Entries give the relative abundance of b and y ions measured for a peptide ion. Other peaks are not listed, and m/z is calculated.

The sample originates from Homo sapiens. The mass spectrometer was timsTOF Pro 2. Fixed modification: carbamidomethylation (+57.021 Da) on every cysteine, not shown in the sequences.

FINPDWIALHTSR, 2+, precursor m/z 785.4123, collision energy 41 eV
1309.665 49 y11
1195.622 63 y10
1098.569 56 y9
983.542 31 y8
886.446 32 b7
797.463 100 y7
773.362 42 b6
684.379 95 y6
613.342 72 y5
587.282 40 b5
500.258 88 y4
375.203 68 b3
363.199 56 y3
262.151 60 y2
261.160 46 b2

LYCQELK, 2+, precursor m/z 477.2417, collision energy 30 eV
840.392 100 y6
807.371 18 b6
694.286 25 b5
677.329 39 y5
517.298 47 y4
389.239 48 y3
260.197 16 y2

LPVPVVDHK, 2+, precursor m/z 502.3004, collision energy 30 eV
857.488 50 b8
793.457 42 y7
694.388 100 y6
605.402 34 b6
597.336 46 y5
506.334 45 b5
498.267 100 y4
407.265 34 b4
399.199 61 y3
310.213 35 b3

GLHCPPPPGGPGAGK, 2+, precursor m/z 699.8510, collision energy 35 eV
1091.530 89 y12
931.500 100 y11
834.447 39 y10
737.394 66 y9
640.341 51 y8
468.202 52 b4
429.246 89 y5